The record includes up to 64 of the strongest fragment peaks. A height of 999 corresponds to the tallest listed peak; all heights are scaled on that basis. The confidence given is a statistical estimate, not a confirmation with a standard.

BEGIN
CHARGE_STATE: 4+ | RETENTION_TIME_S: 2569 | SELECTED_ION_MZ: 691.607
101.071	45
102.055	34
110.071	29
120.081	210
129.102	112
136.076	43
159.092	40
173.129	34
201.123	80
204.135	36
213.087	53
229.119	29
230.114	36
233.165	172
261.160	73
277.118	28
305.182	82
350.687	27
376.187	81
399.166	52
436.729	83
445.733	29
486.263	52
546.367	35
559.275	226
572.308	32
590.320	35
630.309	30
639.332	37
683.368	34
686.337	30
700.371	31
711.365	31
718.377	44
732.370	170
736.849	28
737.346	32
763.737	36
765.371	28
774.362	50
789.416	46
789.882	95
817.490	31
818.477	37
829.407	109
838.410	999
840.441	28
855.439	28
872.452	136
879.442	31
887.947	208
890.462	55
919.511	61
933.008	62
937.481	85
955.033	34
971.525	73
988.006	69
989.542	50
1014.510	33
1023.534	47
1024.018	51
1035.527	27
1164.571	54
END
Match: FLDLTQATVVPDWLECDRDKLTGK
Conf.: 0.99
Modified residues: none; Calculated mass: 2762.3949 Da; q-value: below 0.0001; From protein: Small ribosomal subunit protein uS4 (rpsD, B2UNG3); Residues: 155-178; Precursor neutral mass: 2762.399 Da; Order taken from the database: F1-L2, L4-T5, C16-D17, R18-D19, K20-L21, G23-K24
Labelled peaks: 204.135 (y2), 305.182 (y3), 546.367 (y5), 817.490 (y7), 1035.527 (y9), 1164.571 (y10), 639.332 (y11^2), 732.370 (y12^2), 789.882 (y13^2), 838.410 (y14^2), 559.275 (y14^3), 887.947 (y15^2), 937.481 (y16^2), 988.006 (y17^2), 261.160 (b2), 376.187 (b3), 590.320 (b5), 718.377 (b6), 789.416 (b7), 890.462 (b8), 129.102 (y1-H2O), 201.123 (y4-NH3^2), 829.407 (y14-H2O^2), 1014.510 (y18-H2O^2), 572.308 (b5-H2O), 700.371 (b6-H2O), 872.452 (b8-H2O), 971.525 (b9-H2O), 233.165 (a2), 213.087 (int PD), 229.119 (int LD), 230.114 (int TQ), 399.166 (int PDW), 101.071 (immonium Q), 102.055 (immonium E), 120.081 (immonium F), 159.092 (immonium W)

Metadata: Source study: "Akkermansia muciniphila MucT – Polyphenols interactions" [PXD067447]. The sample comes from Akkermansia muciniphila ATCC BAA-835. The study examines how the gut bacterium Akkermansia muciniphila MucT adapts at the proteome level to dietary proanthocyanidins, with attention to iron acquisition and xenosiderophore uptake. Cultures were grown in basal medium with cranberry PACs, grape skin PACs, urolithin A or a vehicle control, in triplicate, and harvested after 12 and 21 hours. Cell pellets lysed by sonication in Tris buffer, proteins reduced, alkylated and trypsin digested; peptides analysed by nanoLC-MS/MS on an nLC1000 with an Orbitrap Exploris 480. Conditions of this sample: strain: MucT (ATCC BAA-835); material: cells; medium: basal medium; treatment: vehicle control; time: 21 h. Enzyme: trypsin. Data were collected with HCD fragmentation on Orbitrap Exploris 480.